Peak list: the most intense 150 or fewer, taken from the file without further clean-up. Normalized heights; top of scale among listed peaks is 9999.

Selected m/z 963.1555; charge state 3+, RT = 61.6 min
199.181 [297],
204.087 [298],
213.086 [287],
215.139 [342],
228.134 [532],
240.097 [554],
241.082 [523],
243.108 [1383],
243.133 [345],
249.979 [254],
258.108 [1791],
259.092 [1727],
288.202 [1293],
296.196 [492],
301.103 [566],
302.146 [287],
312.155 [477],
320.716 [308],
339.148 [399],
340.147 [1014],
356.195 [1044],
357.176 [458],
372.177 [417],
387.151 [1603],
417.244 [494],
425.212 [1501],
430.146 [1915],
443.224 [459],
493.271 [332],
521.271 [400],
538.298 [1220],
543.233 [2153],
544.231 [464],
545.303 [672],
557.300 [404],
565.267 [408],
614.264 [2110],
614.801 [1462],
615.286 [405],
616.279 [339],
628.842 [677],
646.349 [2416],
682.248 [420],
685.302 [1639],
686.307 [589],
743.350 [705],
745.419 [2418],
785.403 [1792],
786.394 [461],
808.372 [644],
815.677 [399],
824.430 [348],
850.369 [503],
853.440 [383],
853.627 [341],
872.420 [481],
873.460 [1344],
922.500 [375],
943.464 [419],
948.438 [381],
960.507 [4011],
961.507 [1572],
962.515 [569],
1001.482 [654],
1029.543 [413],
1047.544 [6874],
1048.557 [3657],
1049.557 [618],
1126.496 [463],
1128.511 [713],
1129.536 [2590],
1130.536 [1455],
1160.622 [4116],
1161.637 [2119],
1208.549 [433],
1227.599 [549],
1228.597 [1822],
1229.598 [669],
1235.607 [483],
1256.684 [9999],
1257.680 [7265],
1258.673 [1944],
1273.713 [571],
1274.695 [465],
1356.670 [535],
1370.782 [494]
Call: RWVQTLSEQVQ(deam)EELLSSQVTQELR
Match confidence: long shot, 35%
Also possible: RWVQTLSEQ(deam)VQEELLSSQVTQELR - long shot, 25%; RWVQ(deam)TLSEQVQEELLSSQVTQELR - long shot, 20%; RWVQTLSEQVQEELLSSQVTQELR picked at isotope +1 - long shot, 10%
Protein: Apolipoprotein E (APOE, P02649) | Residues: 56-79 | Organism: Homo sapiens | Measured neutral mass: 2886.445 Da
Annotation, taking the likeliest candidate: 288.202 (y2); 417.244 (y3); 545.303 (y4); 646.349 (y5); 745.419 (y6); 960.507 (y8); 1047.544 (y9); 1160.622 (y10); 1273.713 (y11); 1256.684 (y11-NH3); 628.842 (y11-NH3 2+); 1227.599 (b21-NH3 2+); 215.139 (int. TL); 228.134 (int. VQ); 240.097 (int. EQ-H2O); 241.082 (int. Q(deam)E-H2O); 243.133 (int. EL); 258.108 (int. EQ); 259.092 (int. Q(deam)E); 357.176 (int. EQV); 372.177 (int. EEL); 961.507 (y8 M+1); 962.515 (y8 M+2); 1257.680 (y11-NH3 M+1); 1258.673 (y11-NH3 M+2)

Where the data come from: The sample is from Homo sapiens. Sample conditions: material: extracellular vesicles from monocyte-derived macrophages. Tandem mass spectra were obtained by HCD.